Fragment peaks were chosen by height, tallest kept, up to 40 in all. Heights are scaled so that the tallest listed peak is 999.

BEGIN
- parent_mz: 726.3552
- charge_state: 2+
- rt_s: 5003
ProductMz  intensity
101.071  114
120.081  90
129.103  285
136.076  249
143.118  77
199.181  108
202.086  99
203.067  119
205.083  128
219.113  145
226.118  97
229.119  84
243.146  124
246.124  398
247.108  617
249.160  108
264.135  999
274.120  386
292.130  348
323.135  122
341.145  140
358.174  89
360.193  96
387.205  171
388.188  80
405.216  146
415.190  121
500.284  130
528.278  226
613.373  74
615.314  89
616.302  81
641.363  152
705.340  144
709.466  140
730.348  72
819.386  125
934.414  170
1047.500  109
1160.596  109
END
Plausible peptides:
1) QYIIDNKGIDSDA | 99%
Calculated monoisotopic mass: 1450.6940 Da
Precursor error: +1.3 ppm
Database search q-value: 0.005
Protein match: Cathepsin S (CTSS, P25774)
Position in protein: 190-202
Taxon: Homo sapiens
Precursor neutral mass: 1450.696 Da
Stretches of unproven order: Q1-Y2, K7-D10, D12-A13
Ions assigned:
a1	101.071
immonium Y	136.076
internal DS	203.067
y2	205.083
internal ID	229.119
internal NK	243.146
a2	264.135
b2-H2O	274.120
b2	292.130
internal DNK	358.174
b3-H2O	387.205
b3-NH3	388.188
b3	405.216
b4-H2O	500.284
b5-H2O	615.314
b5-NH3	616.302
y7	705.340
b6-NH3	730.348
y8	819.386
y9	934.414
y10	1047.500
b10	1160.596

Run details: The origin of the sample is Homo sapiens. Sample conditions: material: peripheral blood mononuclear cells; clinical group: acute myeloid leukemia; extract: HLA-bound peptides (immunoprecipitation). Undigested sample; no protease applied. Peptide fragmentation: HCD.